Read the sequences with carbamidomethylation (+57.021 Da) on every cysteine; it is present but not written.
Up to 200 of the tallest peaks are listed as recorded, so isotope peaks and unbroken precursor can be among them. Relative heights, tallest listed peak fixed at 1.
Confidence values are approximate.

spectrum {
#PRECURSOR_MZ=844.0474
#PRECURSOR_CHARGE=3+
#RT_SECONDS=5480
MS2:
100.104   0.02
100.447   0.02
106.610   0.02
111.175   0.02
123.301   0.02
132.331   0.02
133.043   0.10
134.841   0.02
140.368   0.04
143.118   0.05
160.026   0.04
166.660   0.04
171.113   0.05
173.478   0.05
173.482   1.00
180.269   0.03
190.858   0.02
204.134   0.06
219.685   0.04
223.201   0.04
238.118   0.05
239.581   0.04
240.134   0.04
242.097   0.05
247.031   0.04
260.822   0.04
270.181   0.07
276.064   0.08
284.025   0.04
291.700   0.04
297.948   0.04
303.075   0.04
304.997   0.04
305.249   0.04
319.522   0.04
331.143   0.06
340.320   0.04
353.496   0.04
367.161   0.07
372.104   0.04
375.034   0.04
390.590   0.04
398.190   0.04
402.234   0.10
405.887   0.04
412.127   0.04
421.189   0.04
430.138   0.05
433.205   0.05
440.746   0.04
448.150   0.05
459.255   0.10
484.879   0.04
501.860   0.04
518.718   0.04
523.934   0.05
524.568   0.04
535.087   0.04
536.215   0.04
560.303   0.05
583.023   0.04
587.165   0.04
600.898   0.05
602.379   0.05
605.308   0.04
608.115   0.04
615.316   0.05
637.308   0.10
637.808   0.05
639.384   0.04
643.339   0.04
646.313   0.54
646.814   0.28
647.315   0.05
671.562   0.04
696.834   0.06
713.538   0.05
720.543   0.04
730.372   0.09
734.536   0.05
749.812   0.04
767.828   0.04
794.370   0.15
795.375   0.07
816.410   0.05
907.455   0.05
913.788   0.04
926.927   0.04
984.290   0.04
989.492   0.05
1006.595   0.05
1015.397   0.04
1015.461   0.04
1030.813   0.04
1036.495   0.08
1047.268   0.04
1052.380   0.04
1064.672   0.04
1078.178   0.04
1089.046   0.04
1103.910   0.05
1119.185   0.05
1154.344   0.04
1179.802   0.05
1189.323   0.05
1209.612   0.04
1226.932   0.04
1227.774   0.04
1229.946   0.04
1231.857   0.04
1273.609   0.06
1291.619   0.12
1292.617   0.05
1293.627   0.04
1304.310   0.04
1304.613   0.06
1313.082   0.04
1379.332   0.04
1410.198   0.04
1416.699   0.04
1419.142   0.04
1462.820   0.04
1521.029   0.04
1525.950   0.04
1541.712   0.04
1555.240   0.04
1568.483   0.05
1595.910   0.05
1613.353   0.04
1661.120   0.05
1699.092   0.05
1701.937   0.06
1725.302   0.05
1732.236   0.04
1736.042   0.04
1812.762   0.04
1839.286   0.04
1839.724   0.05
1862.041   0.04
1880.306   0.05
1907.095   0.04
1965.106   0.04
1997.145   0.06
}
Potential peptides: {"GLCSNFLCDATPGTEISM[+15.9949]TGPTGK": "probable"}
PTMs: oxidation on M18
Formula: C104H168N28O39S3
Error: +0.7 ppm
Explained intensity: 30%
Cleavages seen: 11 of 23
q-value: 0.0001
Measured neutral mass: 2529.120 Da
What each peak is: immonium C(cam) (133.043) | a2 (143.118) | b2 (171.113) | y2 (204.134) | b3 (331.143) | y4 (402.234) | internal FLC (421.189) | internal CDAT (448.150) | y5 (459.255) | internal FLCD (536.215) | y6 (560.303) | y13-18^2 (637.308) | y13-18^2+i (637.808) | y7-64 (643.339) | y13^2 (646.313) | y13^2+i (646.814) | y13^2+2i (647.315) | y14^2 (696.834) | y8-64 (730.372) | y8 (794.370) | y8+i (795.375) | y9 (907.455) | y10 (1036.495) | y13-18 (1273.609) | y13 (1291.619) | y13+i (1292.617) | y13+2i (1293.627)

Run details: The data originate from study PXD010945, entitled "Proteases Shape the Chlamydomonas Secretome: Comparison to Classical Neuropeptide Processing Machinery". Sample origin: Chlamydomonas reinhardtii. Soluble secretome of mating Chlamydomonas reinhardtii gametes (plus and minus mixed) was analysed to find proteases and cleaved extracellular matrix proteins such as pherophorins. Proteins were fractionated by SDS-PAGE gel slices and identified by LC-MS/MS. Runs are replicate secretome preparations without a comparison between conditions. Digest: trypsin. Peptides were fragmented with HCD and the spectra were recorded on Orbitrap Fusion.